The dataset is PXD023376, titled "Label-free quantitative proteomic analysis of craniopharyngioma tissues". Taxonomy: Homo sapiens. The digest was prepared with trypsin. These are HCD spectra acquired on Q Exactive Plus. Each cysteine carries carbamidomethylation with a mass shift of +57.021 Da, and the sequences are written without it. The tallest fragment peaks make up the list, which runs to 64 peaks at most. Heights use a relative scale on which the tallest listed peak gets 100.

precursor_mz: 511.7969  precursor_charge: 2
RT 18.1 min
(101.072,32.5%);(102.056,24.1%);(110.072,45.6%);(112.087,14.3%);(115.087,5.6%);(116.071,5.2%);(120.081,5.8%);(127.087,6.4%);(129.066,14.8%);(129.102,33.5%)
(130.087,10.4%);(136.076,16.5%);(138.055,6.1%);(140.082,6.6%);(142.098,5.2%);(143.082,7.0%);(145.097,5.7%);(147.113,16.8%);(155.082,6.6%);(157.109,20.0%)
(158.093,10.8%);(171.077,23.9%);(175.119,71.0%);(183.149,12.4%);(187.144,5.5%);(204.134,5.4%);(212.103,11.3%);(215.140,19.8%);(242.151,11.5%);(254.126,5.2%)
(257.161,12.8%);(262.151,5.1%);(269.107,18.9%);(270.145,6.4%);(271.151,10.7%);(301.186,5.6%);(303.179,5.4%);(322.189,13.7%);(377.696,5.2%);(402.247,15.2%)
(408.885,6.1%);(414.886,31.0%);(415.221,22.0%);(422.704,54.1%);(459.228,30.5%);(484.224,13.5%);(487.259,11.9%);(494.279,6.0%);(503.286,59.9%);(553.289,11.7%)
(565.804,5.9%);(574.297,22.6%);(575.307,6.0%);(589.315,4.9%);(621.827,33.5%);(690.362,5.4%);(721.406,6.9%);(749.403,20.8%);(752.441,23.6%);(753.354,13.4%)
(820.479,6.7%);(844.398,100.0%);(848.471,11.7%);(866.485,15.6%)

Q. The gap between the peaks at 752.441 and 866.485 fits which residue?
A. Peak-to-peak difference 114.044; matches asparagine (N), residue mass 114.043.

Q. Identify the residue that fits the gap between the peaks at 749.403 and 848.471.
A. Measured gap 99.068 versus residue mass 99.068: a match to valine (V).

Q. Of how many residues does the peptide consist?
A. Number of residues: 9.

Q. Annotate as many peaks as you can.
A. 112.087 -> Imm-R-NH3, 157.109 -> y1-H2O, 158.093 -> y1-NH3, 175.119 -> y1, 254.126 -> b2-NH3, 257.161 -> y2-NH3, 271.151 -> b2, 503.286 -> p-NH3 2+, 553.289 -> b5, 721.406 -> a7, 749.403 -> b7, 752.441 -> y7, 820.479 -> a8, 848.471 -> b8, 866.485 -> y8

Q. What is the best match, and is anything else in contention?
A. RNPNAPVVR
Conf.: very high, 99%

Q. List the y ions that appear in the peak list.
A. y1, y7 and y8.

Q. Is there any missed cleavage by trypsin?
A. 1 missed, following R1.